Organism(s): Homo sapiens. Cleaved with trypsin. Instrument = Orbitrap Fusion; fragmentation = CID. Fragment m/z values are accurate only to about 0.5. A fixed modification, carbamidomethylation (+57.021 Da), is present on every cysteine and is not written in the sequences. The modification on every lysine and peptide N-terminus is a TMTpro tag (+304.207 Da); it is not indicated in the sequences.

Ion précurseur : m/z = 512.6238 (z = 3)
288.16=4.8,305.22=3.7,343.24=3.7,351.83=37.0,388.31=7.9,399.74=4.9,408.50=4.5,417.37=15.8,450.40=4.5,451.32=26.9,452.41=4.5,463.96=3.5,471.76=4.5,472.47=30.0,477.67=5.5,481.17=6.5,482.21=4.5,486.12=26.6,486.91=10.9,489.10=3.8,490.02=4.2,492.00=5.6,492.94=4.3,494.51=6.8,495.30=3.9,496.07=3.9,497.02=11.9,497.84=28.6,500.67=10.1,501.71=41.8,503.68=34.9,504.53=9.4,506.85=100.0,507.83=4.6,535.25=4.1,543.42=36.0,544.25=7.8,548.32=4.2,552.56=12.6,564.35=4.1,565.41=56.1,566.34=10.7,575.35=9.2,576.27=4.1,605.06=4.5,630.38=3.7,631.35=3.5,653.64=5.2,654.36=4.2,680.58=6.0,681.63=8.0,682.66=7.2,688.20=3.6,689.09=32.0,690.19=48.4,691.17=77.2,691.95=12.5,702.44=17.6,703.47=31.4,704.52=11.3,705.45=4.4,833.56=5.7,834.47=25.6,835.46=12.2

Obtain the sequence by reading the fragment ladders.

The 3+ precursor ion, m/z 512.6238, has neutral mass 1534.850 Da.

y series, read from the C-terminus, starting from water plus a proton (19.018):
y1 451.32: +432.30 = K(+304.21)
y2 565.41: +114.09 = N
y3 702.44: +137.03 = H
y4 833.56: +131.12 = M
From the last y ion up to MH+: 702.30 = an unassigned stretch

The b ions, taken from the N-terminus, build up from a proton (1.007):
b? 575.35: +574.34 = a gap that fits N + R, after taking off the terminal +304.21 (order open)
b? 703.47: +128.12 = Q
b? 834.47: +131.00 = M
From: last b ion; to: whole peptide (MH+ - H2O); difference: 683.38 = an unassigned stretch

Reading, N- to C-terminus: (574.34 Da)QMHNK (unresolved stretches are given as masses).

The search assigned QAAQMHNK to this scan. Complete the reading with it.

(+304.21)-QAA weighs 574.340, for the gap of 574.34.
Peptide mass: 1534.854 Da (calculated).

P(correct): 0.99
Fragment matches:
ion	m/z
y1	451.32
y2	565.41
y3	702.44
y4	833.56
y4²⁺	417.37
y7²⁺	552.56
b3	575.35
b4	703.47
b5	834.47
b7²⁺	543.42
y2-NH3	548.32
precursor-H2O³⁺	506.85
y1 isotope	452.41
y2 isotope	566.34
b3 isotope	576.27
b4 isotope	704.52
b5 isotope	835.46